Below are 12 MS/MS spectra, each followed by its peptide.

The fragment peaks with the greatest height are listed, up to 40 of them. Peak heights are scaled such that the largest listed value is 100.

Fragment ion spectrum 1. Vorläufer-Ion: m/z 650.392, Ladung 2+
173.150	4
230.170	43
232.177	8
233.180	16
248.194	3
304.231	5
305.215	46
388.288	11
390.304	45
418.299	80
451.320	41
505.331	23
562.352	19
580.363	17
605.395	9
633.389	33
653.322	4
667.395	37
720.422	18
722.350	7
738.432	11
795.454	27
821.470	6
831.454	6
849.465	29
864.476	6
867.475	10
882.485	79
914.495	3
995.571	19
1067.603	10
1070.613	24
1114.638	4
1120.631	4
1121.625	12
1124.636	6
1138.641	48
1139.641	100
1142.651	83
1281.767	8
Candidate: (+304.21)-ISGASEK(+304.21) [0.99]
Mods: a TMTpro tag on the N-terminus and a TMTpro tag on K7; Intensity explained: 55%; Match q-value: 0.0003; Organism: Mus musculus; Order not fixed by the main ion series: none
Peaks accounted for: y_1 = 451.320, y_2 = 580.363, y_3 = 667.395, y_4 = 738.432, y_5 = 795.454, y_6 = 882.485, b_1 = 418.299, b_2 = 505.331, b_3 = 562.352, b_4 = 633.389, b_5 = 720.422, b_6 = 849.465, y_6-H2O = 864.476, b_6-H2O = 831.454, a_1 = 390.304, a_4 = 605.395, a_6 = 821.470, cleaved tag = 305.215

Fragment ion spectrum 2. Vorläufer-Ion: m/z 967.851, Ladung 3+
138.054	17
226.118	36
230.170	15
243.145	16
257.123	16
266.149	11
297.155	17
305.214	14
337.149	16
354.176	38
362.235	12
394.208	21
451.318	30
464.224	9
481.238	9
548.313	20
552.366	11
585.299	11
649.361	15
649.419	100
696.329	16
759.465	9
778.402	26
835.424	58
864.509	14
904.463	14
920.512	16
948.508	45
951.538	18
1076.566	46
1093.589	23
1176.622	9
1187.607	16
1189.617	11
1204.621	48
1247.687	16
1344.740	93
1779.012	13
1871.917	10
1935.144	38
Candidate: (+304.21)-GWTEGLQQPQQPPAQSSQPTK(+304.21) [0.99]
Mods: a TMTpro tag on the N-terminus and a TMTpro tag on K21; Intensity explained: 78%; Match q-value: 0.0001; Organism: Mus musculus; Order not fixed by the main ion series: P9-Q11, P13-Q15, S17-Q18
Peaks accounted for: y_1 = 451.318, y_2 = 552.366, y_3 = 649.419, y_5 = 864.509, y_6 = 951.538, y_9 = 1247.687, y_10 = 1344.740, b_1 = 362.235, b_2 = 548.313, b_3 = 649.361, b_4 = 778.402, b_5 = 835.424, b_6 = 948.508, b_7 = 1076.566, b_8 = 1204.621, y_4-H2O = 759.465, b_8-NH3 = 1187.607, a_6 = 920.512, a_8 = 1176.622, QP internal = 226.118, QQ internal = 257.123, PPA internal = 266.149, PAQ internal = 297.155, QQP internal = 354.176, QPPA internal = 394.208, PPAQS internal = 481.238, cleaved tag = 305.214

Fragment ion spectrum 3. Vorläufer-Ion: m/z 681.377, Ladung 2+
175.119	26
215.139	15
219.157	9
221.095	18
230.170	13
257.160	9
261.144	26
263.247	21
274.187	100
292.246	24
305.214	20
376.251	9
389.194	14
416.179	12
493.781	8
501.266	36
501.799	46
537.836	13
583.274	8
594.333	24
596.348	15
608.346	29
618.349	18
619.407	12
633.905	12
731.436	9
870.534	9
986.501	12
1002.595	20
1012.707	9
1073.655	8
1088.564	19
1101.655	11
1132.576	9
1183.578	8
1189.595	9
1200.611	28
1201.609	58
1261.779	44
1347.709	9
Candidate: (+304.21)-AGGQLQNDVR [0.99]
Mods: a TMTpro tag on the N-terminus; Intensity explained: 28%; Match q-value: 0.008; Organism: Mus musculus; Order not fixed by the main ion series: G2-Q4, Q6-D8
Peaks accounted for: y_1 = 175.119, y_2 = 274.187, y_9 = 986.501, b_1 = 376.251, b_4 = 618.349, b_5 = 731.436, b_8 = 1088.564, y_2-NH3 = 257.160, cleaved tag = 305.214

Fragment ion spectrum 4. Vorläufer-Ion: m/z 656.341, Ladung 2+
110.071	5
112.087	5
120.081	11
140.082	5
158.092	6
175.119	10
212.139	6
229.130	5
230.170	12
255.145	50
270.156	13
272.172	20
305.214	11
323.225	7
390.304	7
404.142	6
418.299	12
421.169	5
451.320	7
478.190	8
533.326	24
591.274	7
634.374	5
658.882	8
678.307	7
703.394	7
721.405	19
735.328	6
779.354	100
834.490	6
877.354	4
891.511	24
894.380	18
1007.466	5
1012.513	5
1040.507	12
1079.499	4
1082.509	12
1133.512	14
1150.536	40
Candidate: [+304.2071]-LDTSLGC[+45.9877]PR [0.90]
Organism: Mus musculus
Peaks accounted for: y_1 = 175.119, y_2 = 272.172, y_3 = 421.169, y_4 = 478.190, y_5 = 591.274, y_6 = 678.307, y_7 = 779.354, y_8 = 894.380, b_1 = 418.299, b_2 = 533.326, b_3 = 634.374, b_4 = 721.405, b_5 = 834.490, b_6 = 891.511, b_7 = 1040.507, y_1-NH3 = 158.092, y_2-NH3 = 255.145, y_3-NH3 = 404.142, y_8-NH3 = 877.354, b_4-H2O = 703.394, a_1 = 390.304, a_7 = 1012.513, Imm-R-NH3 = 112.087, cleaved tag = 305.214

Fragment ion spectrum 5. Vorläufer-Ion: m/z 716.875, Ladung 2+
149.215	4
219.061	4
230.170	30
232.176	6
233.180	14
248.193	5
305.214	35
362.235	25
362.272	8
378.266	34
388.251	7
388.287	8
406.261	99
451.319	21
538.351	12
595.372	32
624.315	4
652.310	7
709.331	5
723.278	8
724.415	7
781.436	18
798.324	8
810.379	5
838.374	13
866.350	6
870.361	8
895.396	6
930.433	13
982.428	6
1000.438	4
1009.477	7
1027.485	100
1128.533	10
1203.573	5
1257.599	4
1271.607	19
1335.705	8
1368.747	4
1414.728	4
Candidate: [+304.2071]-TPC[+45.9877]GEGSK[+304.2071] [0.90]
Organism: Mus musculus
Peaks accounted for: y_1 = 451.319, y_2 = 538.351, y_3 = 595.372, y_4 = 724.415, y_5 = 781.436, y_6 = 930.433, y_7 = 1027.485, b_1 = 406.261, b_3 = 652.310, b_4 = 709.331, b_5 = 838.374, b_6 = 895.396, b_7 = 982.428, y_7-H2O = 1009.477, a_1 = 378.266, a_3 = 624.315, a_5 = 810.379, cleaved tag = 305.214

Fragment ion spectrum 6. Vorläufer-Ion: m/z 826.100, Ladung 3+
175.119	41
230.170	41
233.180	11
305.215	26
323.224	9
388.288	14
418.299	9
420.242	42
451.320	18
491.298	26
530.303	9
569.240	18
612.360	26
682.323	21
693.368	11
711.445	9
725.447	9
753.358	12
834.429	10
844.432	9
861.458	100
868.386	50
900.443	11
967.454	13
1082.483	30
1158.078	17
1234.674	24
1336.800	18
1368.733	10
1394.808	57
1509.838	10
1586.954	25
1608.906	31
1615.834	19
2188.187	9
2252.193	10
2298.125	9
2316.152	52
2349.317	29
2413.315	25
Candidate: [+304.2071]-DC[+45.9877]LADVDTK[+304.2071]PAYQNLR [0.90]
Peaks accounted for: y_1 = 175.119, y_4 = 530.303, y_5 = 693.368, y_7 = 861.458, y_9 = 1394.808, y_10 = 1509.838, y_11 = 1608.906, b_1 = 420.242, b_2 = 569.240, b_3 = 682.323, b_4 = 753.358, b_5 = 868.386, b_6 = 967.454, b_7 = 1082.483, b_9 = 1615.834, y_7-NH3 = 844.432, cleaved tag = 305.215

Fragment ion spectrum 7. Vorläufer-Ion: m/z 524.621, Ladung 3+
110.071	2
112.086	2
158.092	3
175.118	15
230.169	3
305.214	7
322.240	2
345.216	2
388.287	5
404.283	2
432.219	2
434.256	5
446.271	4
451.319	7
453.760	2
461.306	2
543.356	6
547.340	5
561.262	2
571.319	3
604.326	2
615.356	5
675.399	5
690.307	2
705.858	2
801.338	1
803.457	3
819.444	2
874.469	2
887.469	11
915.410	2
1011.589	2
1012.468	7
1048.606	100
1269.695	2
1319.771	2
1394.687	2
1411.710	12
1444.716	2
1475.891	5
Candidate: (+304.21)-VRPPQEEQER [0.99]
Mods: a TMTpro tag on the N-terminus; Intensity explained: 21%; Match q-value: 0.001; Organism: Mus musculus; Order not fixed by the main ion series: P4-Q5, Q8-E9
Peaks accounted for: y_1 = 175.118, y_3 = 432.219, y_4 = 561.262, y_5 = 690.307, y_7 = 915.410, y_8 = 1012.468, b_1 = 404.283, b_6 = 1011.589, y_1-NH3 = 158.092, y_6-NH3 = 801.338, b_2-NH3 = 543.356, Imm-R-NH3 = 112.086, cleaved tag = 305.214

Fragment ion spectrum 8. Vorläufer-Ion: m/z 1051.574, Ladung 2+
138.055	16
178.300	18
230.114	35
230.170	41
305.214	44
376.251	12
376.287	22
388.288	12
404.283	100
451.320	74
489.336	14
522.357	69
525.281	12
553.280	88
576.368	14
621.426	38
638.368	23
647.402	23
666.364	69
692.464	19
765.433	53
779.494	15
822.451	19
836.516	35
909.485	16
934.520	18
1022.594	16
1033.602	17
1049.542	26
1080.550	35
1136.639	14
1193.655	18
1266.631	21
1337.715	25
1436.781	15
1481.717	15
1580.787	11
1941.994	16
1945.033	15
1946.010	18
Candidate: [+304.2071]-VC[+45.9877]IVGSGNWGSAVAK[+304.2071] [0.90]
Organism: Mus musculus
Peaks accounted for: y_1 = 451.320, y_2 = 522.357, y_3 = 621.426, y_4 = 692.464, y_5 = 779.494, y_6 = 836.516, y_7 = 1022.594, y_8 = 1136.639, y_9 = 1193.655, y_11 = 1337.715, y_12 = 1436.781, b_1 = 404.283, b_2 = 553.280, b_3 = 666.364, b_4 = 765.433, b_5 = 822.451, b_6 = 909.485, b_8 = 1080.550, b_9 = 1266.631, b_12 = 1481.717, b_13 = 1580.787, a_1 = 376.287, a_2 = 525.281, a_3 = 638.368, cleaved tag = 305.214

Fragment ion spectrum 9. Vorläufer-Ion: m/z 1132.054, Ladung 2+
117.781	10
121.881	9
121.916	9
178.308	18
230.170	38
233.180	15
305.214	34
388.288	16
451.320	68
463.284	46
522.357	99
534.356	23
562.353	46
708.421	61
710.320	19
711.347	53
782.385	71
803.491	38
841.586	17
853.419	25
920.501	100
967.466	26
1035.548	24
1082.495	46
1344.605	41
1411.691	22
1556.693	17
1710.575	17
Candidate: [+304.2071]-GTVC[+45.9877]AANDFNPDADAK[+304.2071] [0.90]
Peaks accounted for: y_1 = 451.320, y_2 = 522.357, y_4 = 708.421, y_6 = 920.501, b_2 = 463.284, b_3 = 562.353, b_4 = 711.347, b_5 = 782.385, b_6 = 853.419, b_7 = 967.466, b_8 = 1082.495, a_3 = 534.356, cleaved tag = 305.214

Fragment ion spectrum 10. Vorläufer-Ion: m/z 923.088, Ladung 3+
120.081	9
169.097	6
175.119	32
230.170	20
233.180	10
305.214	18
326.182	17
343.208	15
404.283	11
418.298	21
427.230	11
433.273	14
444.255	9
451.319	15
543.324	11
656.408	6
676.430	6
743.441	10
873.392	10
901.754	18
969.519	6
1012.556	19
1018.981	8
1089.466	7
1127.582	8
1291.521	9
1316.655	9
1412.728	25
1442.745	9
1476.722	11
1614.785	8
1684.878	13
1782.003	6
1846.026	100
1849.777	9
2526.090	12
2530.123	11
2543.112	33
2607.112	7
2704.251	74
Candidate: [+304.2071]-QC[+45.9877]SGFSESDERDWM[+15.9949]SIVTPAR [0.90]
Organism: Mus musculus
Peaks accounted for: y_1 = 175.119, y_3 = 343.208, y_4 = 444.255, y_5 = 543.324, y_6 = 656.408, y_7 = 743.441, y_12 = 1476.722, b_1 = 433.273, b_5 = 873.392, b_7 = 1089.466, b_9 = 1291.521, y_3-NH3 = 326.182, y_4-NH3 = 427.230, y_9-CH4SO = 1012.556, y_10-CH4SO = 1127.582, y_12-CH4SO = 1412.728, y_14-CH4SO = 1614.785, prec-CH4SO^3 = 901.754, Imm-F = 120.081, cleaved tag = 305.214

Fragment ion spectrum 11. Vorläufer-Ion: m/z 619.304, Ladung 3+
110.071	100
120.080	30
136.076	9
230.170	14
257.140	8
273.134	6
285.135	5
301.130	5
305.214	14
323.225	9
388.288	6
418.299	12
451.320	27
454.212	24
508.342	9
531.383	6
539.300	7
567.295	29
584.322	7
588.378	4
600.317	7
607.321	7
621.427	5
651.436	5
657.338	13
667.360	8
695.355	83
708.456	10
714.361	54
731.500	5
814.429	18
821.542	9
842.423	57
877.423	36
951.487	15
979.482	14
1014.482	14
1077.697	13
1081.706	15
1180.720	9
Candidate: [+304.2071]-C[+45.9877]IQFHYGGC[+45.9877]K[+304.2071] [0.90]
Organism: Mus musculus
Peaks accounted for: y_1 = 451.320, y_2 = 600.317, y_3 = 657.338, y_4 = 714.361, y_5 = 877.423, y_6 = 1014.482, b_1 = 454.212, b_2 = 567.295, b_3 = 695.355, b_4 = 842.423, b_5 = 979.482, a_2 = 539.300, a_3 = 667.360, a_4 = 814.429, a_5 = 951.487, FH-CO internal = 257.140, HY-CO internal = 273.134, FH internal = 285.135, HY internal = 301.130, Imm-H = 110.071, Imm-F = 120.080, Imm-Y = 136.076, cleaved tag = 305.214

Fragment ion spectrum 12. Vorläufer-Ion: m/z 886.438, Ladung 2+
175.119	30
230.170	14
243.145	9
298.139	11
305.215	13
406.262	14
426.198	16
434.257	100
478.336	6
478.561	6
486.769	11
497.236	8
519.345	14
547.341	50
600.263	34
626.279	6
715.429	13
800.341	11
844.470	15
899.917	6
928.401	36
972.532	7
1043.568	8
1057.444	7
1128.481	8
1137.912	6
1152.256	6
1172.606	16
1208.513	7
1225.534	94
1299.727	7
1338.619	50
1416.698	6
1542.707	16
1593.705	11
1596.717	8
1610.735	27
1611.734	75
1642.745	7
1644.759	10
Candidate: [+304.2071]-ELPAEQAEYC[+45.9877]IR [0.90]
Organism: Mus musculus
Peaks accounted for: y_1 = 175.119, y_4 = 600.263, y_6 = 800.341, y_7 = 928.401, y_8 = 1057.444, y_9 = 1128.481, y_10 = 1225.534, y_11 = 1338.619, b_1 = 434.257, b_2 = 547.341, b_4 = 715.429, b_5 = 844.470, b_6 = 972.532, b_7 = 1043.568, b_8 = 1172.606, y_10-NH3 = 1208.513, a_1 = 406.262, a_2 = 519.345, PAE internal = 298.139, PAEQ internal = 426.198, PAEQA internal = 497.236, PAEQAE internal = 626.279, cleaved tag = 305.215

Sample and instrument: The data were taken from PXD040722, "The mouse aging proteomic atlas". Source species: Mus musculus. Proteolysis was carried out with trypsin. Acquisition was done on Orbitrap Fusion Lumos.